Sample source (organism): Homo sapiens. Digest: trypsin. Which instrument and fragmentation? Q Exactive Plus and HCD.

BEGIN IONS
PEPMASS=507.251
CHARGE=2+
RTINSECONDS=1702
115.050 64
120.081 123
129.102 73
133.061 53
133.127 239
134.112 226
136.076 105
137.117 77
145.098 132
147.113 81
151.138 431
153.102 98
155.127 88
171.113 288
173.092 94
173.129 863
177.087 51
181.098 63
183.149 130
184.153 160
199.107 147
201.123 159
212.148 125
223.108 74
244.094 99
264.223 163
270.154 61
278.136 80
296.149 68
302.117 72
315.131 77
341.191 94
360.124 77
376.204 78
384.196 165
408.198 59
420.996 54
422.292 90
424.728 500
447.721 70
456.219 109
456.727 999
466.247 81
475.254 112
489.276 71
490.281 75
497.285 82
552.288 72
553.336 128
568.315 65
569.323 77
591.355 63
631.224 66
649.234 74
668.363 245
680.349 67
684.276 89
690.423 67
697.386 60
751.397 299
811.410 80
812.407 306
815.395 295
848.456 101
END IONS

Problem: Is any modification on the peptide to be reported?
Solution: Yes, modified as follows: oxidation on M3 and a SILAC label on K9.

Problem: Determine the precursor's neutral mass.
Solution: Taking the proton mass 1.00728 off the m/z and then multiplying by 2 gives 1012.487 Da.

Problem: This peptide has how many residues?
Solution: The peptide has 9 residues.

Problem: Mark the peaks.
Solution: y_1 151.138 | y_2 264.223 | y_4 422.292 | y_5 553.336 | y_6 668.363 | y_7 815.395 | y_7++ 408.198 | y_8++ 456.727 | b_2 199.107 | b_6 649.234 | y_1-H2O 133.127 | y_1-NH3 134.112 | y_7-CH4SO 751.397 | y_7-CH4SO++ 376.204 | y_8-CH4SO 848.456 | y_8-CH4SO++ 424.728 | y_8-H2O++ 447.721 | b_2-H2O 181.098 | b_6-H2O 631.224 | a_2 171.113 | p-CH4SO++ 475.254 | PM(ox)D internal 360.124

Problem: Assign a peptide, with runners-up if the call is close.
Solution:
  TPM(ox)DMGTIK(+4) (confidence 98%)

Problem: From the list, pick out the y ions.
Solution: y1, y2, y4, y5, y6, y7 and y8.

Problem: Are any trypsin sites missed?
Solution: No.

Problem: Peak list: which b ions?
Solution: b2 and b6.